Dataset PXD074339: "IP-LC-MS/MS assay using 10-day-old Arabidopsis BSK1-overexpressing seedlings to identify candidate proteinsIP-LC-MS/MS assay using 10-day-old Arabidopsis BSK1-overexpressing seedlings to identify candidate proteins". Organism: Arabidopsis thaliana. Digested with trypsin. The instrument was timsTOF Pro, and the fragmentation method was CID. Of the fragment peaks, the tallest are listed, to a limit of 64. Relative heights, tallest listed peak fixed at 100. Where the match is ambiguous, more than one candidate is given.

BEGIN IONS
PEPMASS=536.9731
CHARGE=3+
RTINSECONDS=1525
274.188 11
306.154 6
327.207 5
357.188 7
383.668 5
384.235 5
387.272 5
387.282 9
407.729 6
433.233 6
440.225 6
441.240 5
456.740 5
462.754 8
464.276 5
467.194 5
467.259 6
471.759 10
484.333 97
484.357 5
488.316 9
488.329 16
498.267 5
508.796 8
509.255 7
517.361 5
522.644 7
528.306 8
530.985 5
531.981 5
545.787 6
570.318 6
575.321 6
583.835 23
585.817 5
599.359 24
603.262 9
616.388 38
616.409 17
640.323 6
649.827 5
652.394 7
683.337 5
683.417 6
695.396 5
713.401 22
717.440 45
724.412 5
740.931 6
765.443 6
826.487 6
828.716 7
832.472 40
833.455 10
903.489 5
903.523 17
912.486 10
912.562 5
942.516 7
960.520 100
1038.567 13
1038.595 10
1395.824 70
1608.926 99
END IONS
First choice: (+57.02)-GVTKKPDLNDPVLR - uncertain / GVTK(+57.02)KPDLNDPVLR - outside chance
Too few site-determining ions to place the modification firmly.
Assigned peaks (top candidate): 387.272 is y3, 484.333 is y4, 599.359 is y5, 713.401 is y6, 826.487 is y7, 1038.567 is y9, 583.835 is y10 2+, 695.396 is y6-H2O, 575.321 is y10-NH3 2+, 1608.926 is parent